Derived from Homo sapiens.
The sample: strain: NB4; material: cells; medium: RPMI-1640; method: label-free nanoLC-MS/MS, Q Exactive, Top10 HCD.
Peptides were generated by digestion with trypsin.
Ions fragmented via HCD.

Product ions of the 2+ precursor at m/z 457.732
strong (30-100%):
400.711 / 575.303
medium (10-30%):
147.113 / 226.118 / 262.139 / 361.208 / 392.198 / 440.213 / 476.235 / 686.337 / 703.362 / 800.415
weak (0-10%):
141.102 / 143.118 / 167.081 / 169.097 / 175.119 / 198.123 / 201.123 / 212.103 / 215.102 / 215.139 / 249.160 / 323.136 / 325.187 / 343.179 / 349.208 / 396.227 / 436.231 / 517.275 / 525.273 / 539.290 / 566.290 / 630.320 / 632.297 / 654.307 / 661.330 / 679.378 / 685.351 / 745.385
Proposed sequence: [Carbamyl]-APQVDVDK (confidence 0.99)
Chemical formula: C38H63N11O15 | Calculated monoisotopic mass: 913.4505 Da | Explained intensity: 78% | Species: Homo sapiens | Neutral mass: 913.449 Da | Order not shown by the fragments: none
Marked peaks:
y1: 147.11
PQ-CO internal: 198.12
b2: 212.10
VD internal: 215.10
PQ internal: 226.12
y2: 262.14
b3-NH3: 323.14
PQV internal: 325.19
y6-H2O++: 343.18
y3: 361.21
y7-NH3++: 392.20
y7++: 400.71
PQVD internal: 440.21
y4: 476.24
y5: 575.30
PQVDVD internal: 654.31
y6-H2O: 685.35
y6-NH3: 686.34
y6: 703.36
y7: 800.42